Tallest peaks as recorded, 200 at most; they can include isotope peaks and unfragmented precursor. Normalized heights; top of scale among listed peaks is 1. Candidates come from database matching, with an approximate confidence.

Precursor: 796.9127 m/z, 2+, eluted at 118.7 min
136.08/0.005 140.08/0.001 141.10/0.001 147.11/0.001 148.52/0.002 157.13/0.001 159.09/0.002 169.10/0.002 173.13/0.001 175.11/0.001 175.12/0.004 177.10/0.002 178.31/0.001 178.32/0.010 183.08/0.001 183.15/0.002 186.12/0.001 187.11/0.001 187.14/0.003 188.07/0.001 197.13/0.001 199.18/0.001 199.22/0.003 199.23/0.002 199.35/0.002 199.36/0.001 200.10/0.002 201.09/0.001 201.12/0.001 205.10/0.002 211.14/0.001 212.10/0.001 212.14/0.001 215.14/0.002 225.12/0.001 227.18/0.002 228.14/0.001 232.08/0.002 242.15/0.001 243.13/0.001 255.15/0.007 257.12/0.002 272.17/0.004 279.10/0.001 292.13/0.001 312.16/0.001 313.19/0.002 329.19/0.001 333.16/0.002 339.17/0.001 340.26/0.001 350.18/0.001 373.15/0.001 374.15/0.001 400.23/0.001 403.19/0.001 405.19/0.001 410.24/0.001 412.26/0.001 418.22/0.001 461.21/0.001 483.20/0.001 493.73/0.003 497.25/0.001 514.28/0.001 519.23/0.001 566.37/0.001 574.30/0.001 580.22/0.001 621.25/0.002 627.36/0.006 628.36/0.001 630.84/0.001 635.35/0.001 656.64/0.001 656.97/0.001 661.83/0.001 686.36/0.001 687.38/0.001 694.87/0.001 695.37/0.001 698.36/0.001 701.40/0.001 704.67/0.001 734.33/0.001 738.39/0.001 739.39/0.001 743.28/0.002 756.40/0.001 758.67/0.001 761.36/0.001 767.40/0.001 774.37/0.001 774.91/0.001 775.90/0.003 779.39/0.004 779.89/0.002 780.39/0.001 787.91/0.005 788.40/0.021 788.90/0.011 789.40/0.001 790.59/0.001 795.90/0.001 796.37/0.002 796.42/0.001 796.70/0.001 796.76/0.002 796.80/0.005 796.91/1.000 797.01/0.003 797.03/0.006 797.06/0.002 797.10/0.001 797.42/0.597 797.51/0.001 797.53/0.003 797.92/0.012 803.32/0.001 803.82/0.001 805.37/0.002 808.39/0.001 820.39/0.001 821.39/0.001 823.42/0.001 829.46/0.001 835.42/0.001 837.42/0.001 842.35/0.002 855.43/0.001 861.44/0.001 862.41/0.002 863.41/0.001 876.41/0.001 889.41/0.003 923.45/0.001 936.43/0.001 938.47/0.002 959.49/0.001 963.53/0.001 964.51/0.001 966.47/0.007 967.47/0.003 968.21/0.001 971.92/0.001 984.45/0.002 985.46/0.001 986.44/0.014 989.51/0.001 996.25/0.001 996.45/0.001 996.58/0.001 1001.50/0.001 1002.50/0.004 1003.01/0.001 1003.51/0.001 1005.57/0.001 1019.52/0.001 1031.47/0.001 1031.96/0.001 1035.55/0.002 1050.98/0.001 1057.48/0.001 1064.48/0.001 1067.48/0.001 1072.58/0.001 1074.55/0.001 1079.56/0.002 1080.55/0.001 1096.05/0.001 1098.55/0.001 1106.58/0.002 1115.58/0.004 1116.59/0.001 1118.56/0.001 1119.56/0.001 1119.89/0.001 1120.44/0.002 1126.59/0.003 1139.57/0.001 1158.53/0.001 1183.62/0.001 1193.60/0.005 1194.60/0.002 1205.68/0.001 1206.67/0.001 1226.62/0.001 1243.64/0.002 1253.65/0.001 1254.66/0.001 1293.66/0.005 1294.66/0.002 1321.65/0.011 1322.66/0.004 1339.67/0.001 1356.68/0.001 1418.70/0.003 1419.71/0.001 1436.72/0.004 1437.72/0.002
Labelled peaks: none
Best candidate: unassigned

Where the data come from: The analysed material came from Homo sapiens. Conditions of this sample: method: Orbitrap Fusion Lumos, trypsin digest, EThcD. Protease: trypsin. The method of fragmentation was HCD.